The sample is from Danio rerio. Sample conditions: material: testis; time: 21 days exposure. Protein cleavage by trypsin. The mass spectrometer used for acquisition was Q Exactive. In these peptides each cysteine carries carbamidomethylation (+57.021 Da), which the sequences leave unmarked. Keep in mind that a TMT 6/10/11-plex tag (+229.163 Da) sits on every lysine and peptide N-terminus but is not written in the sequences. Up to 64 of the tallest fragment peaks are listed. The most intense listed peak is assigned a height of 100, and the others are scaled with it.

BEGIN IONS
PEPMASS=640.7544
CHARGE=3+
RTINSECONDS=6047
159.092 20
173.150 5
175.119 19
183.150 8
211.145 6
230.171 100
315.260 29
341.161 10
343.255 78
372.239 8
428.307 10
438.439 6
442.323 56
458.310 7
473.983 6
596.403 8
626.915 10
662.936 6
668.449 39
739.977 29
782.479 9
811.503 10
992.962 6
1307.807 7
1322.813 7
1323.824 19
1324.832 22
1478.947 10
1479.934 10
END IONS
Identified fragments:
y1 +R 175.119
y4 +IIG 458.310
y6 +PI 668.449
y9(2+) +WIK 662.936
y11 +PG 1478.947
y11(2+) 739.977
b1 +L 343.255
b2 +V 442.323
b4 +PG 596.403
b5 +W 782.479
b7(2+) +IK 626.915
a1 315.260
internal PI-28 183.150
internal PI 211.145
internal PGW 341.161
internal PGWIK 811.503
immonium W 159.092
intact tag 230.171
Putative peptide: LVPGWIKPIIIGR - 99%
PTMs: only the fixed ones
Chemical formula: C88[13C]8H160N20[15N]2O18
Theoretical neutral mass: 1919.2490 Da
Mass error: -4.0 ppm
Bond coverage: 7 of 12
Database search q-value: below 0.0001
Measured neutral mass: 1919.241 Da